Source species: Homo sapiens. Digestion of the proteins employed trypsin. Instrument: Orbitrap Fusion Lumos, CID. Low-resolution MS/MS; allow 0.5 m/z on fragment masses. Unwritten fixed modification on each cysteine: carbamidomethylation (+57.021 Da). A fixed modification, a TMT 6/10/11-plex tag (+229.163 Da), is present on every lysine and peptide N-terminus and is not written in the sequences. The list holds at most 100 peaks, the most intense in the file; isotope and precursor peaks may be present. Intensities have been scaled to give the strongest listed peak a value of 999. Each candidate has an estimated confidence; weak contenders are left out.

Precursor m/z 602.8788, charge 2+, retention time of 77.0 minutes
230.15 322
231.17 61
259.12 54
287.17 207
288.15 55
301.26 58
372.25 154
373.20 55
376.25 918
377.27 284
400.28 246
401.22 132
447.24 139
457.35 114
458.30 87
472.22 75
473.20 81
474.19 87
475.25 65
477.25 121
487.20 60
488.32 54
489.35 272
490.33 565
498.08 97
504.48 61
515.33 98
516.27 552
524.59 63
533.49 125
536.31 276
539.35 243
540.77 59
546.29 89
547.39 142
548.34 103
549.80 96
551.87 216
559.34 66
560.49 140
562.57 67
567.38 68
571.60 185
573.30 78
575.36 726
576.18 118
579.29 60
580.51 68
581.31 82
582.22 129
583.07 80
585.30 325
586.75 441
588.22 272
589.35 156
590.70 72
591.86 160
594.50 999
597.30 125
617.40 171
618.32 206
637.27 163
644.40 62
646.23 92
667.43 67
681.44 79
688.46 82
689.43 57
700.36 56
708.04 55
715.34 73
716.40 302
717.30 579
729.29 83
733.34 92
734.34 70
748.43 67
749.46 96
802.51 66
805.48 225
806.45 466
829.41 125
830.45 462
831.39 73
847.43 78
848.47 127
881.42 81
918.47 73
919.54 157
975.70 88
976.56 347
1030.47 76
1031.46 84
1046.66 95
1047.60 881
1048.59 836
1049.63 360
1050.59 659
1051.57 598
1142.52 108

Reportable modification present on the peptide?
No modifications to list.

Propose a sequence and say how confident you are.
GLGMQLK
Chance of being right: 99%

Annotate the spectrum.
ion	m/z
a1	259.12
b1	287.17
a2	372.25
y1	376.25
y1 isotope	377.27
b2	400.28
b3	457.35
y2	489.35
b4	588.22
y3	617.40
b5	716.40
y4	748.43
y5	805.48
b6	829.41
y6	918.47

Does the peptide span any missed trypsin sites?
No site was missed.

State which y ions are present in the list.
y1, y2, y3, y4, y5 and y6.